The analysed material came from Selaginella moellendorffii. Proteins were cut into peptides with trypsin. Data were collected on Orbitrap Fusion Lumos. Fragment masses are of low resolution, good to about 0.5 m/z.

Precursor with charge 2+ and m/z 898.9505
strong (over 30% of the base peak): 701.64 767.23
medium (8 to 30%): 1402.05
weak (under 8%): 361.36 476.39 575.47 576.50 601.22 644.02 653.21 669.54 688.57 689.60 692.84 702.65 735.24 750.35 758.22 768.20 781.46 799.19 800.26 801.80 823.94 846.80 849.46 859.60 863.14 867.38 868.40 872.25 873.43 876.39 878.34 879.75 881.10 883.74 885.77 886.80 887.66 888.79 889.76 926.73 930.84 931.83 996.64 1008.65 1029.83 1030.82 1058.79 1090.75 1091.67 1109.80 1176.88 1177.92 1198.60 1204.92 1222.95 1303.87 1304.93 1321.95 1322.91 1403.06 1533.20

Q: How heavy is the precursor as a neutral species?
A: The expression (m/z − 1.00728) × 2 evaluates to 1795.886 Da.

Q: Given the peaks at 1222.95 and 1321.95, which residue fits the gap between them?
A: Taking the difference yields 99.00, in agreement with valine (V), residue mass 99.07.

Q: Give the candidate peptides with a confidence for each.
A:
- TYMPQM[Oxidation]VELLVDSVR - firm

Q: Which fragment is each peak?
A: {"y12^2": 701.64, "y13^2": 767.23, "y12": 1402.05, "y8": 930.84, "y12+i": 1403.06, "y10": 1176.88, "y6": 688.57, "y4": 476.39, "y5": 575.47, "b11": 1321.95, "y9": 1029.83, "y7": 801.80, "b9": 1109.80, "b10": 1222.95, "b6-18": 750.35, "y10+i": 1177.92, "y8+i": 931.83, "b11+i": 1322.91, "y9+i": 1030.82, "y5+i": 576.50, "y6+i": 689.60}

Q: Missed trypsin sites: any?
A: There are none.

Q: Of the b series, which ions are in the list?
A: b9, b10 and b11.

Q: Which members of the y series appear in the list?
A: y4, y5, y6, y7, y8, y9, y10, y12 and y13.